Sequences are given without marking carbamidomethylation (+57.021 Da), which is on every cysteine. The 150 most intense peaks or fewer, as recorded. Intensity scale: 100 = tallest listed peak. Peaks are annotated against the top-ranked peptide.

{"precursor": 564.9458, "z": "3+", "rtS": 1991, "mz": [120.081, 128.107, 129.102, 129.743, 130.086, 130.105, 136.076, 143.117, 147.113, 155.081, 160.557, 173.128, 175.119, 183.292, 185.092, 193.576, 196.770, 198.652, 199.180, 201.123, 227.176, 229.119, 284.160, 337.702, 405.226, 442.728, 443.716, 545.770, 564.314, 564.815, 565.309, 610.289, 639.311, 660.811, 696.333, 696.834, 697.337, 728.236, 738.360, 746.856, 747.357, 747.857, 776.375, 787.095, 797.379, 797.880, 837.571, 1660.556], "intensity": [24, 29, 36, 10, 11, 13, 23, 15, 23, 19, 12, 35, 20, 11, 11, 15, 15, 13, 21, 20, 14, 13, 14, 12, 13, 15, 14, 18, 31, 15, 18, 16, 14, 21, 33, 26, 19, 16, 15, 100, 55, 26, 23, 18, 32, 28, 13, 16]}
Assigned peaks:
mz,ion
175.119,y1 +R
405.226,y3 +VM
545.770,y9^2+
610.289,y10^2+ +E
660.811,y11^2+ +T
696.333,y12^2+ +A
746.856,y13^2+ +T
797.379,y14^2+ +T
201.123,b2 +VT
284.160,b3-18
173.128,a2
229.119,internal-EV
696.834,y12^2+ M+1
697.337,y12^2+ M+2
747.357,y13^2+ M+1
747.857,y13^2+ M+2
797.880,y14^2+ M+1
Sequence: VTTATEAAEREEVMR, probability 99%
PTMs: none; Elemental formula: C68H117N21O27S; Precursor mass error: +0.4 ppm; Explained intensity: 48%; Backbone bonds with an ion: 8 of 14; Taxon: Dicentrarchus labrax; Measured neutral mass: 1691.816 Da; Order not shown by the fragments: A7-E12, V13-M14

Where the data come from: Taxonomy: Dicentrarchus labrax. The protease here was trypsin. The data come from Q Exactive.